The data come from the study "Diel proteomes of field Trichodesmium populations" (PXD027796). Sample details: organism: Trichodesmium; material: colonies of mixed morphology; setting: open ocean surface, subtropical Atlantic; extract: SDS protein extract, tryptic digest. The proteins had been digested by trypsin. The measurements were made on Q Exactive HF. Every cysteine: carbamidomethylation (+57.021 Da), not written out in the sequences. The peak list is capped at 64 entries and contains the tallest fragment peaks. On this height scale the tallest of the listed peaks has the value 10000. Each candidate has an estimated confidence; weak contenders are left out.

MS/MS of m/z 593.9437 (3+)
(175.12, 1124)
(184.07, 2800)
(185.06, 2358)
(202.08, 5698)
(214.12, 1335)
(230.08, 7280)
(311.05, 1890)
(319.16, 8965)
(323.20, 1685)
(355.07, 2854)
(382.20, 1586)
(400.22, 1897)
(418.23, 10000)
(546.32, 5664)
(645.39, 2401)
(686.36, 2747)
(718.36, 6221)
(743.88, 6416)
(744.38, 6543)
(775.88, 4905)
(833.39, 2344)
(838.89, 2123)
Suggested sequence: NDDGTRAEM(ox)EVKVGDK (confidence 90%)
Modifications: oxidation on M9 | Formula: C70H118N22O30S | Theoretical neutral mass: 1778.8105 Da | Mass error: -0.7 ppm | Matched intensity: 82% | Bonds covered: 7 of 15 | Precursor neutral mass: 1778.809 Da | Residues whose order the peaks leave open: G4-E10, G14-K16
Identified fragments:
a2	202.08
b2	230.08
y3	319.16
y6 2+	323.20
y4-H2O	400.22
y4	418.23
y5	546.32
y6	645.39
y13-CH4SO 2+	686.36
y13 2+	718.36
y14-CH4SO 2+	743.88
y14-CH4SO 2+ iso1	744.38
y14 2+	775.88
y15 2+	833.39